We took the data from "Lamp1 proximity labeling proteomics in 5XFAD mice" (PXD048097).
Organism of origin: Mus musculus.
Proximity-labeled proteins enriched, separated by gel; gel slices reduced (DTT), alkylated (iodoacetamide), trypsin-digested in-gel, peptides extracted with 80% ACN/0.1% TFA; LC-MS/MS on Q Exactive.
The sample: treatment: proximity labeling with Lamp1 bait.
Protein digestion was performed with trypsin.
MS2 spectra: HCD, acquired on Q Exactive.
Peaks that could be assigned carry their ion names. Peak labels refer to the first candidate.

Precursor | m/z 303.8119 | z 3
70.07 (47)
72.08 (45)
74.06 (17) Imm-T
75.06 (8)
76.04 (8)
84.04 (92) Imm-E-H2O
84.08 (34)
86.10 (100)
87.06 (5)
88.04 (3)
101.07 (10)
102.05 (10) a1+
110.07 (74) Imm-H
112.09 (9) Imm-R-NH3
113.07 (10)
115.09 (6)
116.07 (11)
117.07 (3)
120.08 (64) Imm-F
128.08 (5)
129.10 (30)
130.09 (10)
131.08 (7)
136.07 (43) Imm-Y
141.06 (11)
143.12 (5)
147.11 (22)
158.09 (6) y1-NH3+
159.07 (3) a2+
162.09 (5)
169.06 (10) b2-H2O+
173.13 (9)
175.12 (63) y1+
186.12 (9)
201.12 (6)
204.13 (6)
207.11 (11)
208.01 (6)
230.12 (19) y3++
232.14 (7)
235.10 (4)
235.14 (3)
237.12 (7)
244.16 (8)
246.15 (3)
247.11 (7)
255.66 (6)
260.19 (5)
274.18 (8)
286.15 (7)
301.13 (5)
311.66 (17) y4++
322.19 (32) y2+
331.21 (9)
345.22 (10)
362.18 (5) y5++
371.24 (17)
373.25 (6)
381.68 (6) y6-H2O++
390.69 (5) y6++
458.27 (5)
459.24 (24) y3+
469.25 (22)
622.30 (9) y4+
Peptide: EGTYHFR
Conf.: 0.99
Molecular formula: C41H56N12O12; Calculated monoisotopic mass: 908.4141 Da; Cleavages seen: 6 of 6; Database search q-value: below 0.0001; Observed mass: 908.414 Da